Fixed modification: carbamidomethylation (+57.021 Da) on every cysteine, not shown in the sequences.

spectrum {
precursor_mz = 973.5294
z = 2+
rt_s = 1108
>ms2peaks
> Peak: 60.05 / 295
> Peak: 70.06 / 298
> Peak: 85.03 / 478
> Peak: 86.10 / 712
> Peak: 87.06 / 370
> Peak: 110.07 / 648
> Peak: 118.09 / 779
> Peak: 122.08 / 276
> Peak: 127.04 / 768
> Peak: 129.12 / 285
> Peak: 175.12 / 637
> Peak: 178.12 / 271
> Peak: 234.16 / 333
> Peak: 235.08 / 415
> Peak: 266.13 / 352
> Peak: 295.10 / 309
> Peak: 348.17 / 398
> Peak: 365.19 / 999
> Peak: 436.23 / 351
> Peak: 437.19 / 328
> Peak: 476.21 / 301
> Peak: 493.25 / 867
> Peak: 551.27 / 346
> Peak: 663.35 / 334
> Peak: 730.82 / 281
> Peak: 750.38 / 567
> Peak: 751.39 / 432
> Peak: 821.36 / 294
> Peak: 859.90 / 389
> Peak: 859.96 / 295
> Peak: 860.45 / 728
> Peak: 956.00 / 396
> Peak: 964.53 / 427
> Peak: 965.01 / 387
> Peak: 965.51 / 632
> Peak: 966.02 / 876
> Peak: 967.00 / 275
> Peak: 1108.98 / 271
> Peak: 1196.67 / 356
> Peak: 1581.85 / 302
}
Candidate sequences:
* INHQGLSPEVLNENLLR | probable
Formula: C84H140N26O27; Share of listed intensity explained: 52%; Bond coverage: 6 of 16; Order not fixed by the main ion series: I1-N2, G5-L6, P8-L16
Marked peaks:
- imm(P), 70.06
- imm(L/I), 86.10
- imm(N), 87.06
- imm(H), 110.07
- y1, 175.12
- b3-NH3, 348.17
- b3, 365.19
- internal-NHQG, 437.19
- b4, 493.25
- b6, 663.35
- b7, 750.38
- y15++, 859.96
- parent-H2O++, 964.53
- parent-NH3++, 965.01
- parent-NH3++ iso1, 965.51
- parent-NH3++ iso2, 966.02
- y10, 1196.67
- y14, 1581.85

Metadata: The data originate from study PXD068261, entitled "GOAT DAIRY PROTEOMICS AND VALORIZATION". Organism: Capra hircus. Recorded for this sample: strain: Murciano-Granadina; material: mature milk whey; time: full lactation; method: reversed-phase LC-MS/MS, positive mode, Q-TOF. The protease used was trypsin.